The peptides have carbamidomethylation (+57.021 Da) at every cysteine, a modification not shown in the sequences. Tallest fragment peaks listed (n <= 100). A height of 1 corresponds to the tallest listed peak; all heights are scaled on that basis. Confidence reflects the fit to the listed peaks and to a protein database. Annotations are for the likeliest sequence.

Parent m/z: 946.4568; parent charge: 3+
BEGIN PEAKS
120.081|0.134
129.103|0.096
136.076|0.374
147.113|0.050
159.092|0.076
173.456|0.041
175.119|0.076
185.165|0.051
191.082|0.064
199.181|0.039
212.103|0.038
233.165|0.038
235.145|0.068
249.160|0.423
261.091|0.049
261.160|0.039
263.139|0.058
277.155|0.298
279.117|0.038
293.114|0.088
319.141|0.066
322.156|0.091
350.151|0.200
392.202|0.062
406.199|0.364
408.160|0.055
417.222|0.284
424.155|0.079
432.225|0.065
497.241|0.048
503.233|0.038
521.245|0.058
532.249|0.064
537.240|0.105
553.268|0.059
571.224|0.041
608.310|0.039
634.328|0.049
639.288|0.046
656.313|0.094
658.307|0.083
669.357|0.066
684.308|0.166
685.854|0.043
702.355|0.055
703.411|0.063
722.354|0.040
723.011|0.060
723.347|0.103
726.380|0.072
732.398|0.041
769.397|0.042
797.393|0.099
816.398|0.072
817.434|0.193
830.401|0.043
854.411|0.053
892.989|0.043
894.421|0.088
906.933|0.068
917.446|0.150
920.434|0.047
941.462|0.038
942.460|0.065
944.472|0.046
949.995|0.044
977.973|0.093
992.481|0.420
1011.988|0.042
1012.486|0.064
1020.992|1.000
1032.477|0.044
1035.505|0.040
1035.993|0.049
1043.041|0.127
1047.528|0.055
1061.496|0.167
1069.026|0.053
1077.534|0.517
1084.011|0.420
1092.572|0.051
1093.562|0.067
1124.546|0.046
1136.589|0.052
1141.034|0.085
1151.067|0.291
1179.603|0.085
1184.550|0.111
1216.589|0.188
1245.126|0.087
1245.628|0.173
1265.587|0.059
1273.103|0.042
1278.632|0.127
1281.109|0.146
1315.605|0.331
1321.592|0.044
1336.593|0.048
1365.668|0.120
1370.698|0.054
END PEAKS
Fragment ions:
1020.992,y19^2
1077.534,y20^2
249.160,a2
992.481,y18^2
136.076,Imm-Y
406.199,b3
1315.605,y12
277.155,b2
1151.067,y21^2
417.222,y4
1216.589,y22^2
684.308,b5
917.446,y9
1281.109,y23^2
120.081,Imm-F
537.240,b4
797.393,b6
656.313,a5
293.114,int. YE
894.421,y16^2
658.307,y12^2
424.155,int. YEM
159.092,Imm-W
175.119,y1
816.398,y8
669.357,int. PVEQSK
532.249,y5
1012.486,y19-17^2
392.202,int. MFL
521.245,int. EMFL
702.355,y7
408.160,int. EMF
1069.026,y20-17^2
854.411,b7
261.091,int. EM
1032.477,y10
1011.988,y19-18^2
769.397,a6
571.224,int. YEMF
722.354,y13^2
261.160,int. FL
279.117,int. MF
233.165,int. FL-28
First choice: LYEMFLGPVEQSKPWDTNGIDGANR
P(correct): 0.99
Could also be: none in contention
Molecular formula: C126H189N33O40S | Theoretical neutral mass: 2836.3490 Da | Error: -0.2 ppm | Cleavages seen: 16 of 24 | Precursor neutral mass: 2836.349 Da | Order taken from the database: L1-Y2, P8-V9, E10-S12, P14-W15, G19-I20, G22-N24

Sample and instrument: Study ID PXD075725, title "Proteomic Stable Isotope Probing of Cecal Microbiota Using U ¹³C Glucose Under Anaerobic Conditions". The peptides result from digestion with trypsin. Mass spectrometer: Orbitrap Fusion Lumos. Fragmentation method: HCD.